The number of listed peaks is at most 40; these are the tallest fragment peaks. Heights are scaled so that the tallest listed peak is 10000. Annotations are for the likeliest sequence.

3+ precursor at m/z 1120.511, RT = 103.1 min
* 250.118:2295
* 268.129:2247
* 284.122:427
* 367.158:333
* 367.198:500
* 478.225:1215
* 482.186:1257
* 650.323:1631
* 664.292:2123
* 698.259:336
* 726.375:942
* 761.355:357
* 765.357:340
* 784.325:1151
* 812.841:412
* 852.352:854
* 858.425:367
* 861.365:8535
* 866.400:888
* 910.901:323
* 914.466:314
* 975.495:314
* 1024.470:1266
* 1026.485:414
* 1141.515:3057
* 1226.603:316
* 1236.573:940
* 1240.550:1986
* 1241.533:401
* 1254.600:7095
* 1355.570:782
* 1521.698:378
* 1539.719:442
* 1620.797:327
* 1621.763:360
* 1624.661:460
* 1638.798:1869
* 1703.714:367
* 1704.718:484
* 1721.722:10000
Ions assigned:
- 650.323: y5+
- 765.357: y6+ +D
- 866.400: y7+ +T
- 1024.470: y9+ +GT
- 1240.550: y11+ +SE
- 1355.570: y12+ +D
- 784.325: y14++ +PD
- 1624.661: y15+ +G
- 812.841: y15++
- 1721.722: y16+ +P
- 861.365: y16++
- 910.901: y17++ +V
- 284.122: b3+ +GPE
- 664.292: b7+
- 761.355: b8+ +P
- 1026.485: b11+ +PPA
- 1141.515: b12+ +D
- 1254.600: b13+ +I
- 1539.719: b16+ +PST
- 1638.798: b17+ +V
- 1703.714: y16-H2O+
- 1704.718: y16-NH3+
- 852.352: y16-H2O++
- 1236.573: b13-H2O+
- 1521.698: b16-H2O+
- 1620.797: b17-H2O+
- 1226.603: a13+
- 367.158: int. PGPD
- 478.225: int. PEGPP
- 482.186: int. PGPDD
Likeliest peptide: GPEGPPEPPPADIPSTVPGPDDSEGTTDTSLC[Carbamidomethyl]R[Methyl]
Assignment confidence: 0.70
Not ruled out: GPEGPPEPPPADIPSTVPGPDDSEGTTD[Methyl]TSLC[Carbamidomethyl]R (0.15); something else (0.15)
The peaks do not settle the modification site.
Source protein: F-box only protein 46 (Fbxo46, Q8BG80) | Position in protein: 415-447 | Neutral mass: 3358.511 Da

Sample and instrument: Organism of origin: Mus musculus. The study asks how Anks3 mediates cilia-dependent polycystin signaling in the kidney. Anks3 was immunoprecipitated from primary kidney cell cultures of an inducible Pkd1 conditional mouse line, with (Pkd1 knockout) or without (wild type) in vitro doxycycline induction, three mice each. The Anks3 interactors and phosphorylation changes were compared by label-free proteomics. Digestion was done with trypsin. Run on Q Exactive Plus.